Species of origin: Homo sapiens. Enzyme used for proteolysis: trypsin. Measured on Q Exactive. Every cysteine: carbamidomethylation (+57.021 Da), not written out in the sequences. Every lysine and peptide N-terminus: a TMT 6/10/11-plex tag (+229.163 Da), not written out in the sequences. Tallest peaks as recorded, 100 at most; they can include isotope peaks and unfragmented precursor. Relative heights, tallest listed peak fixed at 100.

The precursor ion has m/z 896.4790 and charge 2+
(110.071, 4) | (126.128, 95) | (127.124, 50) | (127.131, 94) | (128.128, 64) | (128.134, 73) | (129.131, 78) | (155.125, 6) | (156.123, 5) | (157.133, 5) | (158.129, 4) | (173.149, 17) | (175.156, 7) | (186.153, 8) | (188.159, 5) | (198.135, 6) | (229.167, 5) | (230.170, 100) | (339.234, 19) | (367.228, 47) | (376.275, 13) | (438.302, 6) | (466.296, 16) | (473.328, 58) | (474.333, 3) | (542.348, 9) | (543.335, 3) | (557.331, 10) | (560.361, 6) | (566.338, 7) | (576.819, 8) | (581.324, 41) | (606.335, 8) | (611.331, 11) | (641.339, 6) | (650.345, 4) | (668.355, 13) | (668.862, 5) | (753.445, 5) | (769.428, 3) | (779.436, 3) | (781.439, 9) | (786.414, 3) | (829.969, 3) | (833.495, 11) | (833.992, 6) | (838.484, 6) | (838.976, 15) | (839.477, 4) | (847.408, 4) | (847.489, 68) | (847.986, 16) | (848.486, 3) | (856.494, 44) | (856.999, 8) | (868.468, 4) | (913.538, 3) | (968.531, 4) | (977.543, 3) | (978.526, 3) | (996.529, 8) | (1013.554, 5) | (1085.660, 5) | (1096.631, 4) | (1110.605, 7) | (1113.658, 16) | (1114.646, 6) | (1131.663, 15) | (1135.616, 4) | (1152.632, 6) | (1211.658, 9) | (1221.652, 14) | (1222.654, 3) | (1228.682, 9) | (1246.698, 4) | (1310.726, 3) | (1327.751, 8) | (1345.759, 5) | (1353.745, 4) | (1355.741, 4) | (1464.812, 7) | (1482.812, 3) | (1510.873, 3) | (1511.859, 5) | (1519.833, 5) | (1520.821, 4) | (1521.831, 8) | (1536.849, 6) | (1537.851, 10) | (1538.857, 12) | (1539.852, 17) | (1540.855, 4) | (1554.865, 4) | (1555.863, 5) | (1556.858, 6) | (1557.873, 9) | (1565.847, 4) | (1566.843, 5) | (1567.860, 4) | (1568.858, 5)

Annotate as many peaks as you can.
y1 +K 376.275, y2 +P 473.328, b1 +H 367.228, b2 +V 466.296, b3 +D 581.324, b4 +S 668.355, b5 +L 781.439, b6 +S 868.468, b7 +Q 996.529, b8 +R 1152.632, b8 2+ 576.819, y3-H3PO4 542.348, y6-H3PO4 913.538, y8-H3PO4 1113.658, y8-H3PO4 2+ 557.331, y9-H3PO4 1228.682, y10-H3PO4 1327.751, b4-H2O 650.345, b7-H2O 978.526, b9-H3PO4 1221.652, b9-H3PO4 2+ 611.331, a1 339.234, a2 438.302, a5 753.445, a7 968.531, precursor-H3PO4 2+ 847.489, imm. H 110.071, tag ion 230.170, reporter ion 126.128, reporter ion 127.124, reporter ion 127.131, reporter ion 128.128, reporter ion 128.134, reporter ion 129.131, y2 M+1 474.333, precursor-H3PO4 2+ M+1 847.986, precursor-H3PO4 2+ M+2 848.486, b9-H3PO4 M+1 1222.654

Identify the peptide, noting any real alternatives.
HVDSLSQRS(ph)PK
Estimated probability: 0.99

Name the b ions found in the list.
b1, b2, b3, b4, b5, b6, b7 and b8.

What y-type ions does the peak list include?
y1 and y2.